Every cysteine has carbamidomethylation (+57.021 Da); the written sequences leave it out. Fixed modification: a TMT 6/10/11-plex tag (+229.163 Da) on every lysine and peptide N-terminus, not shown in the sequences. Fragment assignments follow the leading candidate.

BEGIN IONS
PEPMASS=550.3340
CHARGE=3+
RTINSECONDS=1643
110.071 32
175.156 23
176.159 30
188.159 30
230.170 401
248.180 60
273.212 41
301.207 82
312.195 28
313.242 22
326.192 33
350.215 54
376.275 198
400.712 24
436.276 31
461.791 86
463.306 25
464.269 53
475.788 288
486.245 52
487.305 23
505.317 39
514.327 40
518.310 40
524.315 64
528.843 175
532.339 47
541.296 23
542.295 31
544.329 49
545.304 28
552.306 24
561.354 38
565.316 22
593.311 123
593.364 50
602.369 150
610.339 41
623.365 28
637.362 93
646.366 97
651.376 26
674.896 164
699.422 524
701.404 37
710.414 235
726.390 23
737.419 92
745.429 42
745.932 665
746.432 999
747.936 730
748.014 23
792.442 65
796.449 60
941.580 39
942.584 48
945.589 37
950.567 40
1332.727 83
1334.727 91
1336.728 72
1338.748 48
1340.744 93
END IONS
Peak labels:
376.28  y1 +K
505.32  y2 +E
602.37  y3 +P
699.42  y4 +P
350.22  y4 2+
528.84  y5 2+ +K
593.36  y6 2+ +E
674.90  y7 2+ +Y
301.21  b1 +A
464.27  b2 +Y
593.31  b3 +E
950.57  b4 +K
475.79  b4 2+
524.32  b5 2+ +P
637.36  b7 2+ +PE
487.31  y2-H2O
273.21  a1
436.28  a2
565.32  a3
544.33  p-H2O 3+
230.17  whole tag
Peptide call: AYEKPPEK (confidence 99%)
Formula: C68[13C]12H128N13[15N]3O20; Mass error: -0.2 ppm; Protein match: DZF domain-containing protein (ILF2, A0ABI7WRK6); Residues: 357-364; Organism: Felis catus; Residues whose order the peaks leave open: none

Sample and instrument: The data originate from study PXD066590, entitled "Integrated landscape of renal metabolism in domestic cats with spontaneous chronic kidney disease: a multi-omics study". This sample is of Felis catus origin. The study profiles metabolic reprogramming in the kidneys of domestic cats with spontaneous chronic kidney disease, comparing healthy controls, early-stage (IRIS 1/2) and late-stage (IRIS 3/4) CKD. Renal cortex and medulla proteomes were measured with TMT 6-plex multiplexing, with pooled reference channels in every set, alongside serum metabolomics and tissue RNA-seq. The sample: material: kidney cortex. Protease for the digest: trypsin. Instrument: Orbitrap Fusion Lumos.